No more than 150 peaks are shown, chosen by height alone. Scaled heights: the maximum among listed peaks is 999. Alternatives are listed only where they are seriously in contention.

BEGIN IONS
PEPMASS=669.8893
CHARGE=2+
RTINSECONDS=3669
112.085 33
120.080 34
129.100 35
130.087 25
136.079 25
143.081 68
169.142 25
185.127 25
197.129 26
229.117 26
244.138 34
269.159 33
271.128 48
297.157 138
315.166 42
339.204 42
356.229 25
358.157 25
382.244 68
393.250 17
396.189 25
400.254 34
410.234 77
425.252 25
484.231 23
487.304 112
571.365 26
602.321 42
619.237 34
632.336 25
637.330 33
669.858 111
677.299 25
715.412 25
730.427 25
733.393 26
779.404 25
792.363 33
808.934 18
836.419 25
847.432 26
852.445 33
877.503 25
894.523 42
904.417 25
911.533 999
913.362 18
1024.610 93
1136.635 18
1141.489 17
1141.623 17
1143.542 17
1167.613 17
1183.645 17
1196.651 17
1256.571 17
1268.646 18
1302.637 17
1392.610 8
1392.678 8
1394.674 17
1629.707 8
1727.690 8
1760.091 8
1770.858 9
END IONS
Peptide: AAATIPVLDLAQR
Chance of being right: 0.99
Mods: none; Precursor error: -2.0 ppm; Intensity explained: 55%; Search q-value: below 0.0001; Precursor neutral mass: 1337.764 Da; Residues the ladder does not order: A3-T4, P6-V7, L10-R13
Fragment matches:
mz,ion
911.533,y8
297.157,b4-H2O
487.304,y4
1024.610,y9
410.234,b5-H2O
143.081,b2
602.321,y5
315.166,b4
197.129,int(PV)
229.117,int(LD)
185.127,int(LA)
715.412,y6

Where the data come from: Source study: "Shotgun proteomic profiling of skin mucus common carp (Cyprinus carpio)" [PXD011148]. The biological source of the sample is Cyprinus carpio. Digestion protease: trypsin. Instrument of acquisition: TripleTOF 5600.